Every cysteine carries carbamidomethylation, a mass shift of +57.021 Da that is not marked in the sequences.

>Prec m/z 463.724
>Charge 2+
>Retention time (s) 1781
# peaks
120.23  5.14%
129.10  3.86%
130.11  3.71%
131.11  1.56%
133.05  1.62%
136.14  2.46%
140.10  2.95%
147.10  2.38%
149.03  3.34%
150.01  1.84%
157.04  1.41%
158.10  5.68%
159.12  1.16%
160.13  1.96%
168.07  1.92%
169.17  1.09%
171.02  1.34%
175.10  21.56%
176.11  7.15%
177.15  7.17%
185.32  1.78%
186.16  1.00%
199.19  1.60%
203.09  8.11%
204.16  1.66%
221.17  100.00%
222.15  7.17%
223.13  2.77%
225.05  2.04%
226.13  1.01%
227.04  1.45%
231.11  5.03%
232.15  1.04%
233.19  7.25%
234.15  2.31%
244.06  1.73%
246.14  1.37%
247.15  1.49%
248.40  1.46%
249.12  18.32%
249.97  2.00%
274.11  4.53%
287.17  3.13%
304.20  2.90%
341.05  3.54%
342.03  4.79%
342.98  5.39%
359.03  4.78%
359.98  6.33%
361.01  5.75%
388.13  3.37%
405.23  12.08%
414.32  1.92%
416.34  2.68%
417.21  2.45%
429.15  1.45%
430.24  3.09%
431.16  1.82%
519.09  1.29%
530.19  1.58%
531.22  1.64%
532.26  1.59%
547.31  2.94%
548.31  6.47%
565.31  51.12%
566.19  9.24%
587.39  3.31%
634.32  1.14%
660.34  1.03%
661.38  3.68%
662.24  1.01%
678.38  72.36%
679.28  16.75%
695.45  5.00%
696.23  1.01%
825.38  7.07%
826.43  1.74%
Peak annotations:
175.10,y1
304.20,y2
405.23,y3
565.31,y4
678.38,y5
825.38,y6
249.12,b2
158.10,y1-NH3
287.17,y2-NH3
388.13,y3-NH3
547.31,y4-H2O
548.31,y4-NH3
661.38,y5-NH3
231.11,b2-H2O
221.17,a2
120.23,immonium F
566.19,y4 13C
662.24,y5-NH3 13C
679.28,y5 13C
826.43,y6 13C
Possible sequences: {"TFICTER": "99%"}
PTMs: only the fixed ones
Matched intensity: 69%
Cleavages seen: 6 of 6
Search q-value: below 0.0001
Source protein: Phosphoenolpyruvate carboxykinase [GTP] (pckG, A0QP32)
Location: 86-92
Species: Mycolicibacterium smegmatis
Neutral mass: 925.433 Da
Order not fixed by the main ion series: none

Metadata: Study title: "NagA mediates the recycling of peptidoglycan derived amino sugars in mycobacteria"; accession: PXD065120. The biological material was derived from Mycolicibacterium smegmatis. Sample conditions: material: whole cells; medium: Middlebrook 7H9; time: mid-exponential phase (OD600 0.8); genotype: wild type. Digestion: trypsin. Source instrument: Orbitrap Fusion. Fragments were measured at unit resolution, so match them within 0.5 m/z.